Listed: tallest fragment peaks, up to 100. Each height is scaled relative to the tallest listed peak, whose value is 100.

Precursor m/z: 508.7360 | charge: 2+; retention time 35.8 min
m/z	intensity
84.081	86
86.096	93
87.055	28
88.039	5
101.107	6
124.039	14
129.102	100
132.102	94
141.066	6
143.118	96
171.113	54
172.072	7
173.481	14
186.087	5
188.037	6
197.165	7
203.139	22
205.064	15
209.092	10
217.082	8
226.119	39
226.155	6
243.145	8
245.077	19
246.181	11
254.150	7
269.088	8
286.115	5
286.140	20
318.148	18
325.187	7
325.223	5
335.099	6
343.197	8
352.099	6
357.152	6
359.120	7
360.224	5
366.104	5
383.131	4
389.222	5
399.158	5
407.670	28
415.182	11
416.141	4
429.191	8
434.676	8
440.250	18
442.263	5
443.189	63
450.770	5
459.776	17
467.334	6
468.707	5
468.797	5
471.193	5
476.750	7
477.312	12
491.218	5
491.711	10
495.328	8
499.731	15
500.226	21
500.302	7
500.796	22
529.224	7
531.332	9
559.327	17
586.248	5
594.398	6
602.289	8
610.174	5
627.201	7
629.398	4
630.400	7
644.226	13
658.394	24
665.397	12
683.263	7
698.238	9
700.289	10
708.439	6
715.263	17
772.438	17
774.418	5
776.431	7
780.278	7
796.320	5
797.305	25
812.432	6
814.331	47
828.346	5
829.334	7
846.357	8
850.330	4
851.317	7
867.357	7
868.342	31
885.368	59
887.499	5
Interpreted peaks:
* 132.10 = y1 +L
* 203.14 = y2 +A
* 602.29 = y6
* 846.36 = y8 +DE
* 171.11 = b2 +AV
* 286.14 = b3 +D
* 415.18 = b4 +E
* 529.22 = b5 +N
* 586.25 = b6 +G
* 700.29 = b7 +N
* 814.33 = b8 +N
* 885.37 = b9 +A
* 828.35 = y8-H2O
* 829.33 = y8-NH3
* 683.26 = b7-NH3
* 796.32 = b8-H2O
* 797.31 = b8-NH3
* 867.36 = b9-H2O
* 868.34 = b9-NH3
* 143.12 = a2
* 499.73 = precursor-H2O²⁺
* 500.23 = precursor-NH3²⁺
* 172.07 = internal NG
* 186.09 = internal NA
* 217.08 = internal DE-CO
* 245.08 = internal DE
* 286.12 = internal NGN
* 357.15 = internal GNNA
* 359.12 = internal DEN
* 416.14 = internal DENG
* 86.10 = imm L/I
* 87.06 = imm N
* 88.04 = imm D
First choice: AVDENGNNAL
ID confidence: very strong, 99%
Next best: none close
Modified residues: none | Molecular formula: C40H65N13O18 | Monoisotopic mass: 1015.4571 Da | Precursor mass error: +0.4 ppm | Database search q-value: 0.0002 | From protein: Rabankyrin-5 (ANKFY1, Q9P2R3) | Precursor neutral mass: 1015.457 Da
Probable co-eluting peptide: KLM[Oxidation]GIVNKV (2+), giving y2 246.18, y3 360.22, b3 389.22, b5 559.33, y6 629.40, b6 658.39, b7 772.44, y7 776.43

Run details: The sample is from Homo sapiens. Sample details: run type: fraction series; strain: SK-N-MC expressing HLA-A*02:01; material: cells; health: Ewing sarcoma; treatment: interferon gamma; dose: 100 IU/mL; time: 24 h; extract: HLA class I peptides (bb7.2 immunoprecipitation); fraction: 9. Protease: none. Instrument: Orbitrap Fusion (fragmentation by HCD).